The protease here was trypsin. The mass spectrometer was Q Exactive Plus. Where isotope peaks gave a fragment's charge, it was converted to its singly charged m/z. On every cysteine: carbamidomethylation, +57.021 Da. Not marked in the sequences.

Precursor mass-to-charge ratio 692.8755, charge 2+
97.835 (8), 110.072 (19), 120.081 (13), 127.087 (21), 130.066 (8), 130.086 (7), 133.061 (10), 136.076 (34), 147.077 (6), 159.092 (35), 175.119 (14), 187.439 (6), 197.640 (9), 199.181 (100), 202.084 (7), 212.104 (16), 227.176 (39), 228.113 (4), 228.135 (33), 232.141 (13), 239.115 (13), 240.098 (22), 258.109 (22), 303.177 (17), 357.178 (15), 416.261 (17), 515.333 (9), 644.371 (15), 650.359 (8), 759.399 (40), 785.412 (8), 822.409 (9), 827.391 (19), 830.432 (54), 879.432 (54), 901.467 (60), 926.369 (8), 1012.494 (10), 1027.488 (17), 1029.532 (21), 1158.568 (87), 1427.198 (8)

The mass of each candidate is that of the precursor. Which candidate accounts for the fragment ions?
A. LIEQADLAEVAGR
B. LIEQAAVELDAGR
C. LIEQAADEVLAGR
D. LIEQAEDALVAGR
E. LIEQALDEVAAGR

Option C, LIEQAADEVLAGR. Match counts for b and y ions: 8 for A, 9 for B, 12 for C, 9 for D and 8 for E.

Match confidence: 0.99
Annotation: 175.119: y1, 199.181: a2, 227.176: b2, 232.141: y2, 240.098: EQ-18 internal, 258.109: EQ internal, 303.177: y3, 416.261: y4, 515.333: y5, 644.371: y6, 759.399: y7, 830.432: y8, 901.467: y9, 1012.494: y10-17, 1029.532: y10, 1158.568: y11